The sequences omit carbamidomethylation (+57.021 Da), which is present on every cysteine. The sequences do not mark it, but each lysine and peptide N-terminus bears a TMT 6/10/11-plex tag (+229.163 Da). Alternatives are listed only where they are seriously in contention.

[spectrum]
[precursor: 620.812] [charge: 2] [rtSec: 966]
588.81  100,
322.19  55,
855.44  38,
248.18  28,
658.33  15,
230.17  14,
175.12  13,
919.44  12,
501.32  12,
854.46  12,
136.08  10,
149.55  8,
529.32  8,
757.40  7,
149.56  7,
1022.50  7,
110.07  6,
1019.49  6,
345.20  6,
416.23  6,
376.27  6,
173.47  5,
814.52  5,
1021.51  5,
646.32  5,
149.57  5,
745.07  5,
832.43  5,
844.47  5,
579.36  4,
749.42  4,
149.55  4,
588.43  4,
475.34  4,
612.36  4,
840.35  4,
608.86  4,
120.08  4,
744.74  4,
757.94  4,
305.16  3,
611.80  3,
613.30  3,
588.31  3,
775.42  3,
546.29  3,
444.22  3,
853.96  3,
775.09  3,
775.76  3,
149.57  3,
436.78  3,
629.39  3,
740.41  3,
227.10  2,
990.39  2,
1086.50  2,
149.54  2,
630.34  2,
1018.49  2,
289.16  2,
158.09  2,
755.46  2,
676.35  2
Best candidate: DAIM(ox)QDFR
How sure: very strong
Runners-up: none in contention
Modified residues: oxidation on M4 | Chemical formula: C50[13C]4H86N13[15N]O17S | Matched intensity: 55% | Bond coverage: 6 of 7 | Protein match: RNA helicase (CTHT_0027620, G0S768) | Residues: 305-312 | Precursor neutral mass: 1239.609 Da | Order not shown by the fragments: Q5-D6
Matched peaks: immonium F (120.08) | y(1)-NH3 (158.09) | y(1) (175.12) | intact tag (230.17) | y(2)-NH3 (305.16) | y(2) (322.19) | b(1) (345.20) | b(2) (416.23) | a(3) (501.32) | b(3) (529.32) | parent-CH4SO^2+ (588.81) | parent-H2O^2+ (611.80) | b(4)-CH4SO (612.36) | b(4) (676.35) | b(5)-CH4SO (740.41) | y(7)-CH4SO (832.43) | b(6)-CH4SO (855.44) | b(6) (919.44)

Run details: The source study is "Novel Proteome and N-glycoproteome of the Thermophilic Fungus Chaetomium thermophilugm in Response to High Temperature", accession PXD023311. The sample originates from Thermochaetoides thermophila. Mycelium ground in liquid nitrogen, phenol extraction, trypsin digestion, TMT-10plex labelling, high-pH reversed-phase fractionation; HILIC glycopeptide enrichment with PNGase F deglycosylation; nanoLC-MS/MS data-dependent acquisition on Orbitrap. Recorded for this sample: strain: CGMCC 3.17990; material: mycelium; medium: CCM medium; time: 3 days growth; temperature: 30, 50 and 55 °C mixed in one TMT set; fraction: 13. Digested with trypsin. Instrument = Q Exactive Plus; fragmentation = HCD.